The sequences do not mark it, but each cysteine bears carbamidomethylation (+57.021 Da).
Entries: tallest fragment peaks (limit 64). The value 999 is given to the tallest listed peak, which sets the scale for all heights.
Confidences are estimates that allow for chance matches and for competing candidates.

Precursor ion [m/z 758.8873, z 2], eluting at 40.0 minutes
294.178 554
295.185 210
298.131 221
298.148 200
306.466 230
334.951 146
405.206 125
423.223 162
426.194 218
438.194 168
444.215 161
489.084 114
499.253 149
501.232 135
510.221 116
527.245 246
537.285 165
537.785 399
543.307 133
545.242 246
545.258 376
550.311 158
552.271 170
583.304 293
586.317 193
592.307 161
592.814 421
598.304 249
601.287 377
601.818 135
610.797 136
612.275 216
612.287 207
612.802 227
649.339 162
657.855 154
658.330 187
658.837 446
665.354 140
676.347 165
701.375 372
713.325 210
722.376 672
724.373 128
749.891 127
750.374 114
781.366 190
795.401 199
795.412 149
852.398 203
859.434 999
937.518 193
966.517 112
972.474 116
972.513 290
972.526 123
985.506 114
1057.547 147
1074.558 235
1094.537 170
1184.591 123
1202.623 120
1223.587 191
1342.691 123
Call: DSIQTIHGIEEFK, probability 99%
Modifications: none
Elemental formula: C67H105N17O23
Precursor mass error: +2.1 ppm
Intensity explained: 46%
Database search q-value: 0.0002
Protein match: SnoaL-like domain-containing protein (NEF87_000382, A0ABY6HMI9)
Residues: 42-54
Neutral mass: 1515.760 Da
Order not fixed by the main ion series: I3-Q4, F12-K13
Identified fragments: 294.18 [y2] | 405.21 [y3-H2O] | 423.22 [y3] | 426.19 [b4-H2O] | 444.22 [b4] | 527.25 [b5-H2O] | 537.29 [y9 2+] | 545.26 [b5] | 552.27 [y4] | 592.31 [y10-H2O 2+] | 612.29 [b11 2+] | 649.34 [y11-NH3 2+] | 657.86 [y11 2+] | 658.33 [b6] | 665.35 [y5] | 701.38 [y12 2+] | 722.38 [y6] | 749.89 [precursor-H2O 2+] | 750.37 [precursor-NH3 2+] | 795.40 [b7] | 859.43 [y7] | 972.51 [y8] | 1094.54 [b10] | 1184.59 [y10-NH3] | 1223.59 [b11]

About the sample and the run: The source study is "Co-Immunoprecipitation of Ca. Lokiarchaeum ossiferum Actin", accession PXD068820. The sample is from Candidatus Lokiarchaeum ossiferum. Experimental condition: material: formaldehyde-crosslinked cell lysate; treatment: anti-Lokiactin antibody pull-down; extract: immunoprecipitation, on-bead digest. Cleaved with trypsin. Instrument for these spectra: timsTOF HT.